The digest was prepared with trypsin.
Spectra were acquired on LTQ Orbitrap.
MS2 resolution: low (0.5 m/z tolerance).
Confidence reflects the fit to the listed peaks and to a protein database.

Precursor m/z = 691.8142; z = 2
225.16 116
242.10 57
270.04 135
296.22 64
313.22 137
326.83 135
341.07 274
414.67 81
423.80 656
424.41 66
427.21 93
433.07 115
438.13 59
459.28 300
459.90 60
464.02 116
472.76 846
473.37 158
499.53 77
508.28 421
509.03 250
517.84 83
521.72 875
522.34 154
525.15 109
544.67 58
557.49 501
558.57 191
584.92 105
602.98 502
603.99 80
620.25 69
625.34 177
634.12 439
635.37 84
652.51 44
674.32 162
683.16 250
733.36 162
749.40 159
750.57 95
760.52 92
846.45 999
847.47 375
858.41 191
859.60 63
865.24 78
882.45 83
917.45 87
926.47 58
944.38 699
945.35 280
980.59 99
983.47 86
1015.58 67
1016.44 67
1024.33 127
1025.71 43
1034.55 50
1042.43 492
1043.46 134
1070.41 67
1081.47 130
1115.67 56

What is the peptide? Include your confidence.
VAVAPPS(ph)RPGS(ph)GK
Confidence: confident, 99%

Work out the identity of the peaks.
[(525.15, "y5"), (473.37, "y8++"), (1042.43, "y9"), (521.72, "y9++"), (557.49, "y10++"), (270.04, "b3"), (341.07, "b4"), (438.13, "b5"), (858.41, "b8"), (427.21, "y5-H3PO4"), (944.38, "y9-H3PO4"), (1024.33, "y9-H2O"), (472.76, "y9-H3PO4++"), (1015.58, "y10-H3PO4"), (508.28, "y10-H3PO4++"), (760.52, "b8-H3PO4"), (1081.47, "b11-H3PO4"), (242.10, "a3"), (313.22, "a4"), (674.32, "a7"), (859.60, "b8 iso1"), (1043.46, "y9 iso1")]

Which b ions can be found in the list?
b3, b4, b5 and b8.

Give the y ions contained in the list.
y5, y8, y9 and y10.

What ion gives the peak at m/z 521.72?
m/z 521.72 corresponds to y9++, i.e. the last 9 residues (PPSRPGSGK), charge 2+.